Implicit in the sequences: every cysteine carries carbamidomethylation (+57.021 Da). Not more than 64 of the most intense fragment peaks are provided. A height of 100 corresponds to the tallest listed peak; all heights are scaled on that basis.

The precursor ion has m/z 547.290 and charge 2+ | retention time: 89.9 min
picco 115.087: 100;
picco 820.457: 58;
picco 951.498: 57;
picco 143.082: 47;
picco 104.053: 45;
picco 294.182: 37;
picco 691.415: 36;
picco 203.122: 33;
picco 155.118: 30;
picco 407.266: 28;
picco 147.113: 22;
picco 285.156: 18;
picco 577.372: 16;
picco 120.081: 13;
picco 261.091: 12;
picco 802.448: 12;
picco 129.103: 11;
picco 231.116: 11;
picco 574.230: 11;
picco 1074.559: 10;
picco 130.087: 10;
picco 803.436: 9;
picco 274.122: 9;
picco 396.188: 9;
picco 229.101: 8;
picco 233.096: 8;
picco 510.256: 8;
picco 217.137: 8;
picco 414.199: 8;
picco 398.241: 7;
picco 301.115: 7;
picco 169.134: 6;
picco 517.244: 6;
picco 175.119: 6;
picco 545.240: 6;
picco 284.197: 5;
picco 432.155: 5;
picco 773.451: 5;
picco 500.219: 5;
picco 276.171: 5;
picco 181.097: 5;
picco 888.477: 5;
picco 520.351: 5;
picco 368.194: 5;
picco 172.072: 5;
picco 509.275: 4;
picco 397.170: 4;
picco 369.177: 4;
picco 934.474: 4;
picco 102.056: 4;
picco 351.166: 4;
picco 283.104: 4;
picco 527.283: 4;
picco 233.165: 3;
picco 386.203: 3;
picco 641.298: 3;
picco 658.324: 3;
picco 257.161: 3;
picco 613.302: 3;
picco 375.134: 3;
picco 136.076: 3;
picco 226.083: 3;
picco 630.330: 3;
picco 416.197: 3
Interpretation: (carb)-VMENGLLFK [almost certain, 99%]
PTMs: carbamylation on the N-terminus
Calculated monoisotopic mass: 1092.5638 Da
Share of listed intensity explained: 74%
Bonds covered: 8 of 8
Protein match: Glycerol-3-phosphate dehydrogenase 1-like protein (GPD1L, Q8N335)
Location: 172-180
Stretches of unproven order: none
Explained peaks: imm E = 102.056, imm M = 104.053, a1+ = 115.087, imm F = 120.081, y1-H2O+ = 129.103, y1-NH3+ = 130.087, b1+ = 143.082, y1+ = 147.113, internal NG = 172.072, internal ME-CO = 233.096, internal ME = 261.091, b2+ = 274.122, y2-H2O+ = 276.171, internal ENG-H2O = 283.104, internal GLL = 284.197, internal NGL = 285.156, y2+ = 294.182, internal ENG = 301.115, internal MEN = 375.134, internal NGLL = 398.241, y3+ = 407.266, internal ENGL = 414.199, internal MENG = 432.155, y4+ = 520.351, b5+ = 574.230, y5+ = 577.372, y6+ = 691.415, y7-H2O+ = 802.448, y7-NH3+ = 803.436, y7+ = 820.457, y8-NH3+ = 934.474, y8+ = 951.498

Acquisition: The sample material stems from Homo sapiens. Protein cleavage by trypsin. Fragmentation = HCD.